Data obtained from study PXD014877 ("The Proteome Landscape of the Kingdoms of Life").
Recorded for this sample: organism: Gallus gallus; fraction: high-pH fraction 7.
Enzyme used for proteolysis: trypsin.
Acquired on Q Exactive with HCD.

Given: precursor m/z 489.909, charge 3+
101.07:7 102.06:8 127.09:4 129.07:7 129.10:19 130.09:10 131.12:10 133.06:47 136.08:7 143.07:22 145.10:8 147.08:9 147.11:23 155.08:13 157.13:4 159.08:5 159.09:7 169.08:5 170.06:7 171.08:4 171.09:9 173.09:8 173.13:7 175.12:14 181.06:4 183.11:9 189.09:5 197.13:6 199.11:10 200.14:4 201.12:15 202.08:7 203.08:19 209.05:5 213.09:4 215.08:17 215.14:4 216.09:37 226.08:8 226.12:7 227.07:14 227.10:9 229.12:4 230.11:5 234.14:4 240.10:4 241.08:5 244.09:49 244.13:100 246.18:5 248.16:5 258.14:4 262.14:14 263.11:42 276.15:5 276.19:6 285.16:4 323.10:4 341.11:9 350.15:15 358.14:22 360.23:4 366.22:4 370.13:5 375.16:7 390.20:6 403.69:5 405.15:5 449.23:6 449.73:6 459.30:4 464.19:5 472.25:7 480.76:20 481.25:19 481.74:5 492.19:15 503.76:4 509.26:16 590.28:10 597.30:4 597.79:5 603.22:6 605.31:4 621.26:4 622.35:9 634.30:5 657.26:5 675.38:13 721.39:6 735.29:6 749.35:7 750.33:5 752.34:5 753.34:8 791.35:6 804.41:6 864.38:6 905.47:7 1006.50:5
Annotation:
  175.12 y1
  360.23 y2
  459.30 y3
  675.38 y5
  804.41 y6
  905.47 y7
  1006.50 y8
  503.76 y8^2
  597.79 y10^2
  375.16 b3
  102.06 immonium E
Assignment: LC(cam)TSTTESEVK(cam)R (uncertain)
Precursor neutral mass: 1466.705 Da